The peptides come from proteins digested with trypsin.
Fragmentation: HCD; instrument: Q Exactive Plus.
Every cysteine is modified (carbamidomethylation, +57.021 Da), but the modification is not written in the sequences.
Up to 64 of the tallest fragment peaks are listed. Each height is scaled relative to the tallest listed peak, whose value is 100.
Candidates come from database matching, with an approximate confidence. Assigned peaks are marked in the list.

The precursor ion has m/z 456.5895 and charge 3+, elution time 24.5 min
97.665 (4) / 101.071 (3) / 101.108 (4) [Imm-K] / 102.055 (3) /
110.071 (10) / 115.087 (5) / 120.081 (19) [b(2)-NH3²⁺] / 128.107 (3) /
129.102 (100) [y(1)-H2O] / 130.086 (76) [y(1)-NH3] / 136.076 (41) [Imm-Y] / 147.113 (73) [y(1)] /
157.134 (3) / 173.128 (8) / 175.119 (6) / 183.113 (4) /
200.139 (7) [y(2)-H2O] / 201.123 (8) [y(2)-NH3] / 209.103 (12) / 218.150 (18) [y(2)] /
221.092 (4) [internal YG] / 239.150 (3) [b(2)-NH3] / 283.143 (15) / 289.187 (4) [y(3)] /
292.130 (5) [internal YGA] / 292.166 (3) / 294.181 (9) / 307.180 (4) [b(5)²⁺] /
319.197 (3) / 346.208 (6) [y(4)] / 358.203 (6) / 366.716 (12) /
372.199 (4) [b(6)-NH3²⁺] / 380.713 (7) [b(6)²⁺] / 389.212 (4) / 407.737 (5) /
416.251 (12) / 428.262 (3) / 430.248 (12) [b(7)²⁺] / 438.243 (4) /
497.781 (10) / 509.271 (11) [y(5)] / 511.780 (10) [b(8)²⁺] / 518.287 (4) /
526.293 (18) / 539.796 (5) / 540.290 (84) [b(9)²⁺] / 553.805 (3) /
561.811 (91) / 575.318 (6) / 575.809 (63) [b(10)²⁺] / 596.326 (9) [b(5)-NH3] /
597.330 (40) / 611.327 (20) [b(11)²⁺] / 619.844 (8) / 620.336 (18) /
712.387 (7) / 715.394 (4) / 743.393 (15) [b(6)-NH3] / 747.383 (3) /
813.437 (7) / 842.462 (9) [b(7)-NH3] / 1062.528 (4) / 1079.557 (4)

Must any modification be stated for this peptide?
Negative.

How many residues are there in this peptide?
12 amino acid residues.

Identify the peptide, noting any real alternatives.
#1 VRRSNFVYGAAK (0.99)

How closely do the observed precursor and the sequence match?
Theoretical m/z 456.5896; mass error -0.2 ppm.

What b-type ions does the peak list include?
b5, b6, b7, b8, b9, b10 and b11.